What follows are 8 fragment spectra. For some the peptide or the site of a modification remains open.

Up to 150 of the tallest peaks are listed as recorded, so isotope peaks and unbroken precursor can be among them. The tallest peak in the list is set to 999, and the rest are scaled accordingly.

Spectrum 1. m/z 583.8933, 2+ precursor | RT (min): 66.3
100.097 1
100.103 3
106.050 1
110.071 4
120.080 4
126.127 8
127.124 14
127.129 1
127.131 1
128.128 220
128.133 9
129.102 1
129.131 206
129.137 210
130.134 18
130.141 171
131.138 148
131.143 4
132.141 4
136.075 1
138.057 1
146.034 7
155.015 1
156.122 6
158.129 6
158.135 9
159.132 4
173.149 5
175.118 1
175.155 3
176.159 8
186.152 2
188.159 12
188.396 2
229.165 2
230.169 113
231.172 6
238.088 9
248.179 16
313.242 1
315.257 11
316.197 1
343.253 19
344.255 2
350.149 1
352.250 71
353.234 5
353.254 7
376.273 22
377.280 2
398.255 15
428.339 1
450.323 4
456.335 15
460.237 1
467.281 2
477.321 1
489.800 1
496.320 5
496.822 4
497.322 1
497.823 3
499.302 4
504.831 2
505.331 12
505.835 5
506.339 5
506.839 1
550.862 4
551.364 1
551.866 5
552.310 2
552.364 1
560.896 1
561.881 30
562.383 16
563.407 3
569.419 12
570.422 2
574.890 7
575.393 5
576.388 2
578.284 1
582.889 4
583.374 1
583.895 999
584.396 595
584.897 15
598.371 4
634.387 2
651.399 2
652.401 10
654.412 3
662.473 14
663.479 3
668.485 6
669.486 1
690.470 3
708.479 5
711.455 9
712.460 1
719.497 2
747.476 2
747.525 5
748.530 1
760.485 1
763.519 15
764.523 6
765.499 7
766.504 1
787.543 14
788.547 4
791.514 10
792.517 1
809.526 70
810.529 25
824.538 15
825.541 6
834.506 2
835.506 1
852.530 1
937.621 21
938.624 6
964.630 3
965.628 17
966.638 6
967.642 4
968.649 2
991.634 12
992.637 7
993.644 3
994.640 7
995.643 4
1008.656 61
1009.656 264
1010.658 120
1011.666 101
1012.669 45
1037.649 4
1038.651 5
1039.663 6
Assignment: [+229.1629]-LLIVRAPR
Est. probability: 20%
Other possibilities: [+229.1629]-LLLGRLPR, probability 5%
Annotation, assuming the first:
m/z 126.127: reporter
m/z 127.124: reporter
m/z 127.129: reporter
m/z 127.131: reporter
m/z 128.128: reporter
m/z 128.133: reporter
m/z 129.131: reporter
m/z 129.137: reporter
m/z 130.134: reporter
m/z 130.141: reporter
m/z 131.138: reporter
m/z 131.143: reporter
m/z 132.141: reporter M+1
m/z 175.118: y1
m/z 230.169: cleaved tag
m/z 231.172: cleaved tag M+1
m/z 315.257: a1
m/z 343.253: b1
m/z 344.255: b1 M+1
m/z 428.339: a2
m/z 456.335: b2
m/z 499.302: y4
m/z 569.419: b3
m/z 570.422: b3 M+1
m/z 574.890: p-H2O++
m/z 575.393: p-H2O++ M+1
m/z 583.895: p++
m/z 584.396: p++ M+1
m/z 584.897: p++ M+2
m/z 598.371: y5
m/z 668.485: b4
m/z 669.486: b4 M+1
m/z 711.455: y6
m/z 712.460: y6 M+1
m/z 824.538: y7
m/z 825.541: y7 M+1

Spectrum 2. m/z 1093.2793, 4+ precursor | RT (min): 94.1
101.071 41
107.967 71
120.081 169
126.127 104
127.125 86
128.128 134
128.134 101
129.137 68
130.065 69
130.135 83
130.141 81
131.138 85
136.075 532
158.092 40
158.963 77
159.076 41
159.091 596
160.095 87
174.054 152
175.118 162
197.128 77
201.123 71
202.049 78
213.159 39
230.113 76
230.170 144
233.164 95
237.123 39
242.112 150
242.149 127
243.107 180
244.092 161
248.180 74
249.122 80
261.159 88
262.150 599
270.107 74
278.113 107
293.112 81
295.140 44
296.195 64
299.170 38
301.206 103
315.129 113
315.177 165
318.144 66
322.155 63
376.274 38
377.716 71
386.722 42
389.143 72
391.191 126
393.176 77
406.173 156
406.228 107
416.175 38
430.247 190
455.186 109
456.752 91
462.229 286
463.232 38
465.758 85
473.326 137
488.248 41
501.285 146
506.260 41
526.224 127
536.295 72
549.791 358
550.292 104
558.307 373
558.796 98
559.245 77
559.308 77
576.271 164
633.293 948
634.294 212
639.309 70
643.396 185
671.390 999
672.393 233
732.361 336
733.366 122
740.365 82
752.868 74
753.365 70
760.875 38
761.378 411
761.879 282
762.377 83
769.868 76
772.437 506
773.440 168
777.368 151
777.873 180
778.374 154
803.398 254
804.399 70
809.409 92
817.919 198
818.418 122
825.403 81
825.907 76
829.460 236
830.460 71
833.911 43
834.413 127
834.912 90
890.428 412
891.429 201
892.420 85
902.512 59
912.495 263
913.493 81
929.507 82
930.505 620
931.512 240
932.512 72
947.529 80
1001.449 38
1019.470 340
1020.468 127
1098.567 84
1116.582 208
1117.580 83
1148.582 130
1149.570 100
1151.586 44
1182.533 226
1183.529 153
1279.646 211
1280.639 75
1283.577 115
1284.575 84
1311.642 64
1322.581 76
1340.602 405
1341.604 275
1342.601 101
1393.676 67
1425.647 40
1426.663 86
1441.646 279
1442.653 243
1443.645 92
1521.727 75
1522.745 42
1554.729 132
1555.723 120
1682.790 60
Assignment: unknown

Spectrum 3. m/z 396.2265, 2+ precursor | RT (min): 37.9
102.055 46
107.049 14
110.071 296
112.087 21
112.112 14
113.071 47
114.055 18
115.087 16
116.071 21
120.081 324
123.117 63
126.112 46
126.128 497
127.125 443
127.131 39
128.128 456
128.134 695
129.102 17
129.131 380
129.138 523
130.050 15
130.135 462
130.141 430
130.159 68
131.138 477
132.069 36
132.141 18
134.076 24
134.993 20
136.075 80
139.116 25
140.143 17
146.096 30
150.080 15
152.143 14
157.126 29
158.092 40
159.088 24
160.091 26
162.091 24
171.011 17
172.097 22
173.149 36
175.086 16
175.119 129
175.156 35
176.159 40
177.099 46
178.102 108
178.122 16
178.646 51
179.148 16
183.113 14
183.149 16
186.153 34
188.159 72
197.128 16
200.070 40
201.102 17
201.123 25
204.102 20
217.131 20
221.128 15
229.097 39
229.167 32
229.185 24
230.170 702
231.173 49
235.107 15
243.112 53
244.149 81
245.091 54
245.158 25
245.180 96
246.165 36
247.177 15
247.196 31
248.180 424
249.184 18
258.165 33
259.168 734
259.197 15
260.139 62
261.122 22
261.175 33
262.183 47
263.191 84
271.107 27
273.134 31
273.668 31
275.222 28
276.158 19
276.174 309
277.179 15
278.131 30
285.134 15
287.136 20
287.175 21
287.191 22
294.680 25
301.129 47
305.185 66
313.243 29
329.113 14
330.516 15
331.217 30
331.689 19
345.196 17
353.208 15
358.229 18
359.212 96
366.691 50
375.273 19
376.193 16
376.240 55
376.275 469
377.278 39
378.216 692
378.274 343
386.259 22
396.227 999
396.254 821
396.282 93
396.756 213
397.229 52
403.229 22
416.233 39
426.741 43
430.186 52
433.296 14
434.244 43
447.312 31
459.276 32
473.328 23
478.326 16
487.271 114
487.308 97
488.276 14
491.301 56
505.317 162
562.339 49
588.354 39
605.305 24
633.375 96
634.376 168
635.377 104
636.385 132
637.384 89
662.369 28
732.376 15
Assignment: none found

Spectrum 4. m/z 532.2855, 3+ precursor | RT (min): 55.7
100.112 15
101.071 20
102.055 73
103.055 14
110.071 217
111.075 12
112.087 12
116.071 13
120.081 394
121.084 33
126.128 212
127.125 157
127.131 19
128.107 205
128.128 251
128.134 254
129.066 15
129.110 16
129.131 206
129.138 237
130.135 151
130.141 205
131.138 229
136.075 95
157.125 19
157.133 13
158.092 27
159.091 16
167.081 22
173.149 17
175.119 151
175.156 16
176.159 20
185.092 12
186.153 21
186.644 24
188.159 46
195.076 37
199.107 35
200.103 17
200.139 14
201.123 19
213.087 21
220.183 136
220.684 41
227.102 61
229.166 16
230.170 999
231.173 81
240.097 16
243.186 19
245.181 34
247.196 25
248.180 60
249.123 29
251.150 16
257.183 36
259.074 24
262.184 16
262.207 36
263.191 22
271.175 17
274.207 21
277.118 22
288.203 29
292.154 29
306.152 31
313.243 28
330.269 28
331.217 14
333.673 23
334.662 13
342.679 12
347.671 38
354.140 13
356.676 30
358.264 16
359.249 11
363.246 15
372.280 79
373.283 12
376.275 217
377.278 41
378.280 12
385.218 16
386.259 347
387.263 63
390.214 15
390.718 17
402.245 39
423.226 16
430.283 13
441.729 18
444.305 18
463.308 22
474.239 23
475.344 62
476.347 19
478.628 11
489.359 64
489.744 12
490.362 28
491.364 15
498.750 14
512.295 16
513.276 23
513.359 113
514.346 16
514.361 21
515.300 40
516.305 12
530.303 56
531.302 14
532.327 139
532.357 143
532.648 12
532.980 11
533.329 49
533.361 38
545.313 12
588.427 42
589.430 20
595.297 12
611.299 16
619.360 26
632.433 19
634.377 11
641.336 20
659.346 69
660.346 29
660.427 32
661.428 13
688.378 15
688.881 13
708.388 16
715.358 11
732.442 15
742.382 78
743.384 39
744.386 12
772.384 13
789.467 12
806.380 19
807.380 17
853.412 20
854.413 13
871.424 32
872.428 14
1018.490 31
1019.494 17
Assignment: not identified

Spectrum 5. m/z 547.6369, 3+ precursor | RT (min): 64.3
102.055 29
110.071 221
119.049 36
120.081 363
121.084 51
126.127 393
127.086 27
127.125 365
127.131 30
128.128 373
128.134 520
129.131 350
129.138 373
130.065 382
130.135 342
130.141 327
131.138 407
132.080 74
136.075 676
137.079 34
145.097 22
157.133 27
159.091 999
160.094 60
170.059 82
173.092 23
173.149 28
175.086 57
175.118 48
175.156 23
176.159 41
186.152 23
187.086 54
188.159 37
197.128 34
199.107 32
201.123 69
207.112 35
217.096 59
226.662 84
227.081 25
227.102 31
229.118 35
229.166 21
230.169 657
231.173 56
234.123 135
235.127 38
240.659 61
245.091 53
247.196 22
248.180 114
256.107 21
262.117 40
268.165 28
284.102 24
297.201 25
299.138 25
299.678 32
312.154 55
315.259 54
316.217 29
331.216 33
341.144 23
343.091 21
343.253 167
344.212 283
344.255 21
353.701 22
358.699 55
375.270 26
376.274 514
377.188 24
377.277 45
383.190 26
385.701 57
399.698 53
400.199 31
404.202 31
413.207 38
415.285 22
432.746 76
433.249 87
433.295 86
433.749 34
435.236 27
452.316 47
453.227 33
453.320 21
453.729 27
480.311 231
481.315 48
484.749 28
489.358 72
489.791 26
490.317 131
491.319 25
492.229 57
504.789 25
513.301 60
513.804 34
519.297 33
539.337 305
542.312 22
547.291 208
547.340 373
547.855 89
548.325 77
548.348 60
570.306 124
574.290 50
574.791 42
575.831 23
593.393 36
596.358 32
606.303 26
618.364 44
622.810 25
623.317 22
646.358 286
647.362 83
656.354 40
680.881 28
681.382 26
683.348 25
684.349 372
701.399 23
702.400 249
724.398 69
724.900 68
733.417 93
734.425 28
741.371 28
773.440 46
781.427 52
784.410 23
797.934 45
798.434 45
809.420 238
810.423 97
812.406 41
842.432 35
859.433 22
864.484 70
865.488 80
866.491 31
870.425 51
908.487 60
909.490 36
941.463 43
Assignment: [+229.1629]-TSEVYVWGGGK[+229.1629]
Est. probability: 70%
Annotation:
m/z 102.055: immonium E
m/z 126.127: reporter
m/z 127.125: reporter
m/z 127.131: reporter
m/z 128.128: reporter
m/z 128.134: reporter
m/z 129.131: reporter
m/z 129.138: reporter
m/z 130.135: reporter
m/z 130.141: reporter
m/z 131.138: reporter
m/z 136.075: immonium Y
m/z 137.079: immonium Y M+1
m/z 159.091: immonium W
m/z 160.094: immonium W M+1
m/z 230.169: cleaved tag
m/z 231.173: cleaved tag M+1
m/z 331.216: b1
m/z 358.699: y5-NH3++
m/z 376.274: y1
m/z 377.277: y1 M+1
m/z 400.199: int(VWGG)
m/z 415.285: y2-H2O
m/z 433.295: y2
m/z 490.317: y3
m/z 491.319: y3 M+1
m/z 519.297: a3
m/z 618.364: a4
m/z 646.358: b4
m/z 647.362: b4 M+1
m/z 733.417: y5
m/z 734.425: y5 M+1
m/z 781.427: a5
m/z 809.420: b5
m/z 810.423: b5 M+1
m/z 908.487: b6
m/z 909.490: b6 M+1

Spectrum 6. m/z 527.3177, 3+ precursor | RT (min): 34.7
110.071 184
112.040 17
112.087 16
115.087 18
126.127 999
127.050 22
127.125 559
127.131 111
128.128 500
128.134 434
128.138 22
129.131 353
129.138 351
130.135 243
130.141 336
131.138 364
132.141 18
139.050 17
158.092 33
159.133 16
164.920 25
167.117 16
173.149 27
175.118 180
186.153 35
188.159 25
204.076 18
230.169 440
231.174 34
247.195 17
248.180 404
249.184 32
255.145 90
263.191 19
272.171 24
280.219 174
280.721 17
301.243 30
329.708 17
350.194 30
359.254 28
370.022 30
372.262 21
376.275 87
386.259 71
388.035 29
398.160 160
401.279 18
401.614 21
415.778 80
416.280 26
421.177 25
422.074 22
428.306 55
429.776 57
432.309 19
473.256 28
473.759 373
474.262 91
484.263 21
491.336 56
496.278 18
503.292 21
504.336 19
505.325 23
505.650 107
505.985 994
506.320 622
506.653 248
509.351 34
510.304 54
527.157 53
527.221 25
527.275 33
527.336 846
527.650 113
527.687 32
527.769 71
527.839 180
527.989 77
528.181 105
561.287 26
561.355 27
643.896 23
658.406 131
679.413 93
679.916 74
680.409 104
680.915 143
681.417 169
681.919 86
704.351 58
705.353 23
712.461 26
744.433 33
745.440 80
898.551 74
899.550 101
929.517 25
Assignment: [+229.1629]-K[+229.1629]M[+15.9949]TSPGQK[+229.1629]
Est. probability: 80%
Annotation:
m/z 126.127: reporter
m/z 127.125: reporter
m/z 127.131: reporter
m/z 128.128: reporter
m/z 128.134: reporter
m/z 128.138: reporter
m/z 129.131: reporter
m/z 129.138: reporter
m/z 130.135: reporter
m/z 130.141: reporter
m/z 131.138: reporter
m/z 132.141: reporter M+1
m/z 230.169: cleaved tag
m/z 231.174: cleaved tag M+1
m/z 329.708: y4++
m/z 376.275: y1
m/z 504.336: y2
m/z 505.985: p-CH4SO+++
m/z 506.320: p-CH4SO+++ M+1
m/z 506.653: p-CH4SO+++ M+2
m/z 510.304: b5++
m/z 561.355: y3
m/z 658.406: y4
m/z 745.440: y5

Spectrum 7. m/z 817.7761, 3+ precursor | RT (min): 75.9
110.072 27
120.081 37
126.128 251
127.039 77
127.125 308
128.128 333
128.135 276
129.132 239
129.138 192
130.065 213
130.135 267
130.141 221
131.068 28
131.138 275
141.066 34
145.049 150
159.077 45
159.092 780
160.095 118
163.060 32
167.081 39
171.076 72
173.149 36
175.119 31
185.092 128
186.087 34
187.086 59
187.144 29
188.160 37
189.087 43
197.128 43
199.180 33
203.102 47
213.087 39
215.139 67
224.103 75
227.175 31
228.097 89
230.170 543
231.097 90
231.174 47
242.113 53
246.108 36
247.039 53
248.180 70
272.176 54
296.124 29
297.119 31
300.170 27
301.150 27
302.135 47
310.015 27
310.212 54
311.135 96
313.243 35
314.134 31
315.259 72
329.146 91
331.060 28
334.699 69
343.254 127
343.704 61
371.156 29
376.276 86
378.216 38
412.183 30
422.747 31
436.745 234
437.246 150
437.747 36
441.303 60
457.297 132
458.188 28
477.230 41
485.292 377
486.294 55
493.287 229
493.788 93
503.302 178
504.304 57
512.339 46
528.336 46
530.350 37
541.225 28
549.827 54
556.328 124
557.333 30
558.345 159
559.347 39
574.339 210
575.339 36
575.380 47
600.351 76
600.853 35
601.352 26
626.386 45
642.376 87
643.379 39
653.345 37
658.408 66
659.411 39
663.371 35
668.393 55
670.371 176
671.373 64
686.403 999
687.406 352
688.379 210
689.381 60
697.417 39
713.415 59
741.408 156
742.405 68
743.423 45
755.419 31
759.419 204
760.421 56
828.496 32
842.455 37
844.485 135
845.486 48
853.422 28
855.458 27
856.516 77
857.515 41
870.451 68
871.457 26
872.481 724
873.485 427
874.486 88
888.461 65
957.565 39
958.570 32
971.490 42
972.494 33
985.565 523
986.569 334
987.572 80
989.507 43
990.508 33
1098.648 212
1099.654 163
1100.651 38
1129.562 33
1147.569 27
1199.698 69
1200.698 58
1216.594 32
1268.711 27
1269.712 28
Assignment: not identified

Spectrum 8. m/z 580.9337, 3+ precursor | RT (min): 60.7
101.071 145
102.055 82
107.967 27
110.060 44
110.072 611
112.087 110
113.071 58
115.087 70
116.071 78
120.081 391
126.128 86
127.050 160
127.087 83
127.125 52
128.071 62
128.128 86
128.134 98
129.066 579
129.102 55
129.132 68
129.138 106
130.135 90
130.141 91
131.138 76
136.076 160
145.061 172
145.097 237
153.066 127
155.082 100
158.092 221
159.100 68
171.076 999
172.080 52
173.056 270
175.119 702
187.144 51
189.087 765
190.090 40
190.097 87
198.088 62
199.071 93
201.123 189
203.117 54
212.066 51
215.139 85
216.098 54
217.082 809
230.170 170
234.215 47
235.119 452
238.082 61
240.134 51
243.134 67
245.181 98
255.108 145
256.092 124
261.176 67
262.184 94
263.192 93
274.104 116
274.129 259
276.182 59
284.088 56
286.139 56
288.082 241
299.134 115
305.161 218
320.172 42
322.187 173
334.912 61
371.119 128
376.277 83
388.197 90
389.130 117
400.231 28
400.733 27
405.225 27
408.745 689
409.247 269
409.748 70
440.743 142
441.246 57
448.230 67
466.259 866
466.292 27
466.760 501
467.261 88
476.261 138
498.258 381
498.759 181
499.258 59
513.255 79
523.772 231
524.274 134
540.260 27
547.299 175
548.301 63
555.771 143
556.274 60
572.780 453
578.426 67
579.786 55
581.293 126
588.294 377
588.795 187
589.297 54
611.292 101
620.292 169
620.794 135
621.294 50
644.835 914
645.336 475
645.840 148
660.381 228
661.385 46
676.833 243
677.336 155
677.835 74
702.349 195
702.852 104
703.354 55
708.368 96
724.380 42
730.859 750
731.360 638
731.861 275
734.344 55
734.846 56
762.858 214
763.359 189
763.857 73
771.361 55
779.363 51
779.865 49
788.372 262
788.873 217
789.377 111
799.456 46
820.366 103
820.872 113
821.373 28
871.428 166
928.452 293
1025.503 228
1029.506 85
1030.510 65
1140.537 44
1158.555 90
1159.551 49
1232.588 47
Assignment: no reliable match

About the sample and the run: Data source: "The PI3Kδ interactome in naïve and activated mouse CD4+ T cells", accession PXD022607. Organism: Mus musculus. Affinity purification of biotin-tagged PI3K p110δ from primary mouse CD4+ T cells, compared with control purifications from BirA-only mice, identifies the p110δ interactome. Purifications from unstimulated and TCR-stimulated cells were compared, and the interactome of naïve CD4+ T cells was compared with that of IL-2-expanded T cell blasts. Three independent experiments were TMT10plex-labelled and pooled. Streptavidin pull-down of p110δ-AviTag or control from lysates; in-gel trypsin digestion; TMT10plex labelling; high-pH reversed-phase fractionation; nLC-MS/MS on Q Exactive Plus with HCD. Experimental condition: material: CD4+ T cell blasts; extract: streptavidin affinity purification; mixed: p110δ-AviTag vs control pull-down, unstimulated vs TCR-stimulated. Proteolytic enzyme: trypsin. For these measurements the instrument was Q Exactive Plus and fragmentation was done by HCD.